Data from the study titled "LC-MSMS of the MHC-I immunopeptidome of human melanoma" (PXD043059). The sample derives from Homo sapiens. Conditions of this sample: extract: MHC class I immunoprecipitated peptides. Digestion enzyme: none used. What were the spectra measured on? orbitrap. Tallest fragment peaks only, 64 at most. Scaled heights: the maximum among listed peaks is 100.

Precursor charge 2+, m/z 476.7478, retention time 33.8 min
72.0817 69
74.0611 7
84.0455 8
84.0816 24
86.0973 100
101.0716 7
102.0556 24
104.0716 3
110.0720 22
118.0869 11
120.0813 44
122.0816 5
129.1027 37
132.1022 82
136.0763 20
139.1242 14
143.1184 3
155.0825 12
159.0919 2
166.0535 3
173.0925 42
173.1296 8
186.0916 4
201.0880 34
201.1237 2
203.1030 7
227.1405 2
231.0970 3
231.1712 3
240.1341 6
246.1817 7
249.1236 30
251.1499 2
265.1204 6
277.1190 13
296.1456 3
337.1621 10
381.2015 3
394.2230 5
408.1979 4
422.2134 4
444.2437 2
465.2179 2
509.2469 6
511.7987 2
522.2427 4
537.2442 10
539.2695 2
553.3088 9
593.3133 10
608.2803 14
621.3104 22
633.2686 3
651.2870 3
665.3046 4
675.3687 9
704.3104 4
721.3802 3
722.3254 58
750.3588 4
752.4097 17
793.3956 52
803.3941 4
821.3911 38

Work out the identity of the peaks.
immonium V at 72.0817, immonium E-H2O at 84.0455, immonium L/I at 86.0973, immonium Q at 101.0716, immonium E at 102.0556, immonium H at 110.0720, y1 at 132.1022, a2 at 173.0925, b2 at 201.0880, y2 at 231.1712, AQH internal at 337.1621, AQHA internal at 408.1979, a5 at 509.2469, b5 at 537.2442, y6 at 553.3088, b6 at 608.2803, b7 at 665.3046, b8-H2O at 704.3104, b8 at 722.3254, y8 at 752.4097, a9 at 793.3956, b9 at 821.3911

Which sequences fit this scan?
AEAQHAGGVI (very high)

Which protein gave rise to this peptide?
Glutathione hydrolase 7 (GGT7, Q9UJ14), residues 337 to 346.

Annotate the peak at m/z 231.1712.
For m/z 231.1712, the assignment is y2: the last 2 residues (VI), charge 1+.